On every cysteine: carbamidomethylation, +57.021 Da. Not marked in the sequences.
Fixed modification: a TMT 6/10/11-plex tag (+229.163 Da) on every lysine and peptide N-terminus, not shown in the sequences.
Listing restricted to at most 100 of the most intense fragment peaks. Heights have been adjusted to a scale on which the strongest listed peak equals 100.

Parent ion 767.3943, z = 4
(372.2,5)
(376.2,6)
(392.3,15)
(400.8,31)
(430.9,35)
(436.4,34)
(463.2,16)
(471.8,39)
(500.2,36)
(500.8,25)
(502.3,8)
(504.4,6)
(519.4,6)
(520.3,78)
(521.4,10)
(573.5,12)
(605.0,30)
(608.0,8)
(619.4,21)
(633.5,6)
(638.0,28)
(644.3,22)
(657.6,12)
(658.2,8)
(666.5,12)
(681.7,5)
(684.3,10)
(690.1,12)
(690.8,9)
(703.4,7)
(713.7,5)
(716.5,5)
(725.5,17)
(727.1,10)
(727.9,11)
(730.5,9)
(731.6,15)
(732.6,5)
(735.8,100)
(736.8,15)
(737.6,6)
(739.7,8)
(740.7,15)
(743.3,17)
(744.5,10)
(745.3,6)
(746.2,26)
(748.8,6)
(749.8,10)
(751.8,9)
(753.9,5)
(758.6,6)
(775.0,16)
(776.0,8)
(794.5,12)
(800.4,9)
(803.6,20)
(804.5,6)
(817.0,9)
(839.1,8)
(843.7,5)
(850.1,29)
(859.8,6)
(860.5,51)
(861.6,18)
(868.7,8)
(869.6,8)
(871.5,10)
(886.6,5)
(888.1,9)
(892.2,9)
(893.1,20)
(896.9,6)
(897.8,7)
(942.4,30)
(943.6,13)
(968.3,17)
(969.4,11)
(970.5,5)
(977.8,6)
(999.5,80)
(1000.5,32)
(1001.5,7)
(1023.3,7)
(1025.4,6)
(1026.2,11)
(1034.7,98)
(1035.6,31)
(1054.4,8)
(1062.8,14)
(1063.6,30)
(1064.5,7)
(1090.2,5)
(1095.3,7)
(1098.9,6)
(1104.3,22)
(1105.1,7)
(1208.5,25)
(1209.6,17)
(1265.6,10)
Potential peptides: unknown

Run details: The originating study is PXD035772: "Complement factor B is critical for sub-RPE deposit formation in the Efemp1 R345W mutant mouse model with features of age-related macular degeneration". Source organism: Mus musculus. Enzyme used for proteolysis: trypsin. Instrument: Orbitrap Fusion Lumos, CID. Fragment tolerance: 0.5 m/z.